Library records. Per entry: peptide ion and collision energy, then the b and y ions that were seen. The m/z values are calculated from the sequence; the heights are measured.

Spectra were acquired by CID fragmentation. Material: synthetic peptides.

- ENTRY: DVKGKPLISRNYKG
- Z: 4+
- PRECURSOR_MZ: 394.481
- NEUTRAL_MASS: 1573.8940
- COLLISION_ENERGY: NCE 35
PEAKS
172.10 <1> b3++
176.78 <1> b5+++
184.10 <6> y3++
204.13 <9> y2
209.13 <3> b6+++
213.12 <3> y5+++
215.10 <55> b2
241.12 <9> y4++
242.13 <5> y6+++
264.66 <30> b5++
284.52 <7> b8+++
313.19 <24> b6++
313.53 <24> b9+++
317.52 <6> y8+++
319.17 <24> y5++
343.20 <35> b3
349.87 <925> y9+++
362.69 <53> y6++
367.20 <84> y3
369.73 <38> b7++
392.57 <1> y10+++
400.22 <22> b4
403.58 <10> b11+++
411.58 <203> y11+++
419.23 <174> y7++
426.27 <10> b8++
454.27 <999> y12+++
457.93 <64> b12+++
469.79 <13> b9++
475.77 <192> y8++
481.24 <32> y4
487.30 <78> y13+++
500.63 <93> b13+++
524.30 <362> y9++
528.31 <89> b5
547.84 <5> b10++
588.35 <8> y10++
616.86 <92> y11++
625.37 <1> b6
637.34 <9> y5
680.91 <7> y12++
686.39 <6> b12++
724.37 <15> y6
730.44 <1> y13++
738.45 <1> b7
837.46 <13> y7
851.53 <1> b8
950.54 <2> y8
1047.59 <1> y9

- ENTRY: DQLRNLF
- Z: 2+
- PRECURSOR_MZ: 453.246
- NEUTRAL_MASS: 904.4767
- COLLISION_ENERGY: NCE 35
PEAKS
166.09 <450> y1
244.09 <262> b2
257.14 <1> b4++
279.17 <51> y2
314.16 <14> b5++
331.70 <2> y5++
357.18 <583> b3
370.71 <505> b6++
393.21 <33> y3
395.73 <30> y6++
513.28 <82> b4
549.31 <219> y4
627.32 <112> b5
662.40 <466> y5
740.40 <999> b6
790.46 <1> y6

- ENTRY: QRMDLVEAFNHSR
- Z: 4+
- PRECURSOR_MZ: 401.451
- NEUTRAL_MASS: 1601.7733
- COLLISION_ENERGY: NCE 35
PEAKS
143.09 <8> b2++
175.12 <26> y1
200.11 <12> y3++
208.61 <6> b3++
220.78 <12> y5+++
244.46 <12> y6+++
257.13 <186> y4++
262.15 <41> y2
266.12 <51> b4++
285.17 <26> b2
287.47 <31> y7+++
320.49 <256> y8+++
322.66 <155> b5++
330.66 <94> y5++
358.19 <322> y9+++
366.18 <246> y6++
372.20 <256> b6++
396.53 <12> y10+++
399.21 <4> y3
416.21 <17> b3
430.70 <999> y7++
436.72 <49> b7++
440.21 <19> y11+++
447.88 <19> b11+++
472.24 <54> b8++
476.89 <24> b12+++
480.24 <401> y8++
492.25 <52> y12+++
513.25 <52> y4
531.23 <134> b4
536.78 <186> y9++
545.77 <46> b9++
594.29 <35> y10++
644.32 <324> b5
659.81 <40> y11++
660.32 <40> y5
671.32 <10> b11++
731.36 <8> y6
743.39 <29> b6
860.40 <5> y7
872.43 <3> b7
943.47 <1> b8
959.47 <1> y8

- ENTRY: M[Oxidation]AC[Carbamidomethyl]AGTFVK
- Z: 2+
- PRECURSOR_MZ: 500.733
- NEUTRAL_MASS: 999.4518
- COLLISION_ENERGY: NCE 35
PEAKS
147.11 <55> y1
219.08 <200> b2
246.18 <81> y2
276.16 <4> y5++
379.11 <336> b3
391.70 <132> y7++
393.25 <118> y3
427.22 <3> y8++
450.15 <150> b4
494.30 <107> y4
507.17 <3> b5
551.32 <466> y5
608.22 <36> b6
622.36 <633> y6
755.29 <50> b7
782.39 <999> y7
853.42 <122> y8
854.35 <186> b8

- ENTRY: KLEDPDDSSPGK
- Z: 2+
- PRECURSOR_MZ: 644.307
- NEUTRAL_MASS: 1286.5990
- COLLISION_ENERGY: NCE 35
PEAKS
204.13 <15> y2
242.19 <36> b2
301.19 <222> y3
349.67 <1> b6++
353.16 <48> y7++
371.23 <56> b3
388.22 <27> y4
401.68 <4> y8++
407.18 <1> b7++
450.70 <7> b8++
459.20 <5> y9++
475.25 <292> y5
486.26 <601> b4
494.22 <1> b9++
523.72 <1> y10++
542.74 <1> b10++
571.25 <5> b11++
580.26 <12> y11++
583.31 <4> b5
590.28 <124> y6
698.34 <102> b6
705.30 <11> y7
802.36 <999> y8
813.36 <344> b7
900.39 <34> b8
917.38 <176> y9
987.43 <200> b9
1046.43 <214> y10
1084.48 <7> b10
1141.50 <30> b11
1159.51 <249> y11